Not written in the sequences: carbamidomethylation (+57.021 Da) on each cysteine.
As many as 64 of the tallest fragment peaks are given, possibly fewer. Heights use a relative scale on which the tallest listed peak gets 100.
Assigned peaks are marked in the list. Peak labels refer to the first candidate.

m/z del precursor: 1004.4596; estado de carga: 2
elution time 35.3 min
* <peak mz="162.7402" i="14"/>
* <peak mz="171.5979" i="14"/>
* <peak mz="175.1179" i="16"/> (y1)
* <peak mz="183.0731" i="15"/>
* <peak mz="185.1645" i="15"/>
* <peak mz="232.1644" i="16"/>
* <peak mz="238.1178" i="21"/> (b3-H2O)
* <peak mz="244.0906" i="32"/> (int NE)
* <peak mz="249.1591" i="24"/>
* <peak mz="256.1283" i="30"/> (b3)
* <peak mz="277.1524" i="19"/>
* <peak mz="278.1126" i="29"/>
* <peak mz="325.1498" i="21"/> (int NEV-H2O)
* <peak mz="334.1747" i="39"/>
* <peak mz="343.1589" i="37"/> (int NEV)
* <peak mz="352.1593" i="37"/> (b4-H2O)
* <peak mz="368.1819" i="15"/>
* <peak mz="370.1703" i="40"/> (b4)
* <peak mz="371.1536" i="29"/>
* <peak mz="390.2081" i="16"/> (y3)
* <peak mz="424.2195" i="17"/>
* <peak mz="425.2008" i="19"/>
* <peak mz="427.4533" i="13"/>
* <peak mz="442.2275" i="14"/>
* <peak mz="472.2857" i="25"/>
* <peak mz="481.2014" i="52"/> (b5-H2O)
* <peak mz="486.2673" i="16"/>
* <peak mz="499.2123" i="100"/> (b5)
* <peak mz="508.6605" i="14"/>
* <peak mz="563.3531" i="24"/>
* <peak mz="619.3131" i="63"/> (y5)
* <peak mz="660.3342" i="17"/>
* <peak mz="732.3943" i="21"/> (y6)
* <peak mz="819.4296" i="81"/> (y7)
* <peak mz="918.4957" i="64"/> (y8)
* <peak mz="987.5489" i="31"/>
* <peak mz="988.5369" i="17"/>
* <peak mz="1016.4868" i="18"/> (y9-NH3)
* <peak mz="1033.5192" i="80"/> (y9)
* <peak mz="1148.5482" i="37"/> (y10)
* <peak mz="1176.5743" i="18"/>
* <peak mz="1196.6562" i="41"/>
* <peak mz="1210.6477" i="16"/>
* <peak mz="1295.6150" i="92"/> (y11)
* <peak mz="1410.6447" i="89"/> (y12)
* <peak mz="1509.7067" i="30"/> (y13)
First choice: [+26.0157]-AGTNEVDFDDVSITQNTR (confidence 85%) or something unlisted (confidence 15%)
Modifications: an acetaldehyde adduct on the N-terminus
Monoisotopic mass: 2006.9181 Da
Precursor error: -6.7 ppm
Backbone bonds with an ion: 13 of 17
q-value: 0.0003
Protein's organism: Flavobacterium johnsoniae
Observed mass: 2006.905 Da

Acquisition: Sample origin: Flavobacterium johnsoniae UW101. Sample conditions: strain: UW101; material: soluble fraction; extract: SDS-PAGE gel bands, trypsin digest. The proteins were cleaved with trypsin. The data come from Orbitrap Fusion Lumos.